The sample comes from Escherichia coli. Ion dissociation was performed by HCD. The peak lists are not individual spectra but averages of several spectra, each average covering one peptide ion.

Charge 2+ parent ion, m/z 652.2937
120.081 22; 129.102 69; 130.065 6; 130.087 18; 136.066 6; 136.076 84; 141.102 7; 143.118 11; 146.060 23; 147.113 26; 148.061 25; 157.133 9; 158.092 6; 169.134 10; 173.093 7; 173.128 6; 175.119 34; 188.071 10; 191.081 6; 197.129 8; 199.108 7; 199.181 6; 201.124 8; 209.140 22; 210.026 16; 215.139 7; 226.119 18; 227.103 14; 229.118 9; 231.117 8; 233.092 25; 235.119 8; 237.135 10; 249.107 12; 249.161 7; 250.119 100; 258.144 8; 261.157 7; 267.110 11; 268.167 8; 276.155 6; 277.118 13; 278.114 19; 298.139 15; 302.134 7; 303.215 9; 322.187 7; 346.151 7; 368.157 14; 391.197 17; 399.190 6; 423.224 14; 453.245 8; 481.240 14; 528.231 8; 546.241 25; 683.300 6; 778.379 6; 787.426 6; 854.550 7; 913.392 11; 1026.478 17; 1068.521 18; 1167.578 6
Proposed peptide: NYLTEHPEATE (almost certain)
Modifications: none | Elemental formula: C56H82N14O22 | Calculated mass: 1302.5728 Da | Residues the ladder does not order: N1-Y2, T4-E5, P7-A9
Assigned peaks: {"250.119": "a(2)", "136.076": "imm(Y)", "148.061": "y(1)", "546.241": "y(5)", "278.114": "b(2)", "1026.478": "y(9)", "391.197": "b(3)", "298.139": "int. PEA", "368.157": "int. TEH", "481.240": "int. LTEH", "249.107": "y(2)", "913.392": "y(8)", "302.134": "y(3)-H2O", "683.300": "y(6)", "399.190": "int. PEAT"}